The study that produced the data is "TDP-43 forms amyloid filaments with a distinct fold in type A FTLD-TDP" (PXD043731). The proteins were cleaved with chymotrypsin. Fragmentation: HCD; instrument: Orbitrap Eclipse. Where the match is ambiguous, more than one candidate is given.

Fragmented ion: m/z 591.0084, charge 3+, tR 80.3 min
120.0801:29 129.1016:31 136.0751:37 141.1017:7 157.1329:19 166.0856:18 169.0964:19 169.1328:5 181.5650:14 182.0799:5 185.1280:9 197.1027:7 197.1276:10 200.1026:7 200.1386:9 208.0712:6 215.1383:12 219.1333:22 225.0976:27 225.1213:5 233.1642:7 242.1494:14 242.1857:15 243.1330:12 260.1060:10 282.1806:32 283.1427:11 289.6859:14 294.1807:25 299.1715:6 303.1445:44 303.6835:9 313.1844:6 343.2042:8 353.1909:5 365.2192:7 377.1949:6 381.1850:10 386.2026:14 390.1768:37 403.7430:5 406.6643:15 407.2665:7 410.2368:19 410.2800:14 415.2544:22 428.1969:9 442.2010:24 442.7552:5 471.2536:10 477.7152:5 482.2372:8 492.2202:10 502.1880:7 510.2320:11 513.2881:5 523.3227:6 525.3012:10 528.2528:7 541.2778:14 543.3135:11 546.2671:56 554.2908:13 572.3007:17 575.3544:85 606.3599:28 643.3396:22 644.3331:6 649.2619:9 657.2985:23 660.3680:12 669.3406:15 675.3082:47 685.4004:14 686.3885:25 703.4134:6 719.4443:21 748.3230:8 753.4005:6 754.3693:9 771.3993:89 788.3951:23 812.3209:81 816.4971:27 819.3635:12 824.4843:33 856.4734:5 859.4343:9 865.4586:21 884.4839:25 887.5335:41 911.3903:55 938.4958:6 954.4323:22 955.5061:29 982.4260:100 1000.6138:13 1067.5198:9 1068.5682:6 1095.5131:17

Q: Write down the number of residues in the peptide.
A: It contains 17 residues.

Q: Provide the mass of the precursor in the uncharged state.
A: Result 1770.003 Da; calc: (m/z − 1.00728) × 3.

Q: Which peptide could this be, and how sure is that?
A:
1. AKGDVTAQIALQPALKF (99%)

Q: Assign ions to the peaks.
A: 120.0801 b3-H2O++; 166.0856 y1; 200.1386 b2; 282.1806 internal-PAL; 294.1807 y2; 313.1844 internal-AQI; 377.1949 b8-H2O++; 386.2026 b8++; 407.2665 y3; 410.2368 internal-ALQP; 471.2536 b5; 554.2908 b6-H2O; 572.3007 b6; 575.3544 y5; 643.3396 b7; 686.3885 y6-NH3; 703.4134 y6; 754.3693 b8-NH3; 771.3993 b8; 816.4971 y7; 884.4839 b9; 887.5335 y8; 938.4958 b10-NH3; 1000.6138 y9

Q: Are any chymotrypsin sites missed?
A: Missed sites: 2, after L11 and L15.

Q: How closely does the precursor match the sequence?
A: The deviation from the calculated m/z of 591.0086 is -0.3 ppm.

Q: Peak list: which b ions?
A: b2, b5, b6, b7, b8 and b9.